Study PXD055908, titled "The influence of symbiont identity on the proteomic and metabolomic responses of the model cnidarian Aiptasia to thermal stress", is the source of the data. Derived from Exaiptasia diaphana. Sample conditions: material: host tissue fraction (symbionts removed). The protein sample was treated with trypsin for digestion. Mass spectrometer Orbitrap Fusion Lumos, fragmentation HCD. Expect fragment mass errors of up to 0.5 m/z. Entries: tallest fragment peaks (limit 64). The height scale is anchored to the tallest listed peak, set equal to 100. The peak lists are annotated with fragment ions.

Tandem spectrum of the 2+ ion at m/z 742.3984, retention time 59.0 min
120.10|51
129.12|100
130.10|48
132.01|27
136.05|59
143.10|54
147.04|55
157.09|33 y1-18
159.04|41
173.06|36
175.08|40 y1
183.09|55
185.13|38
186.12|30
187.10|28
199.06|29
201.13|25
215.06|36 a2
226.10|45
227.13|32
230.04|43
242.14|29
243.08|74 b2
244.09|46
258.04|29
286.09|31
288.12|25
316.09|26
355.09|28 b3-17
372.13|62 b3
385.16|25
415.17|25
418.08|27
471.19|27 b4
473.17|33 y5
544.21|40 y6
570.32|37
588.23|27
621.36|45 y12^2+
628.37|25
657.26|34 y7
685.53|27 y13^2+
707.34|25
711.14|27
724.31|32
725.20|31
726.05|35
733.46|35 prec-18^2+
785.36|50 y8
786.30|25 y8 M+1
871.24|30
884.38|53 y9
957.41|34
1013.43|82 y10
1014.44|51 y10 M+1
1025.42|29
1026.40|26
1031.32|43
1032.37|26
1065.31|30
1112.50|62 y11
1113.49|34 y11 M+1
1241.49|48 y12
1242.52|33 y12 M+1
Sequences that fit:
- NQEVEVQLAGLGAR (0.99)
Chemical formula: C62H106N20O22 | Calculated mass: 1482.7791 Da | Precursor mass error: +2.1 ppm | Explained intensity: 39% | Backbone bonds with an ion: 10 of 13 | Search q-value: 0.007 | Source protein: Aminomethyltransferase (A0A913XND2) | Position in protein: 262-275 | Protein's organism: Exaiptasia diaphana | Residues whose order the peaks leave open: G10-A13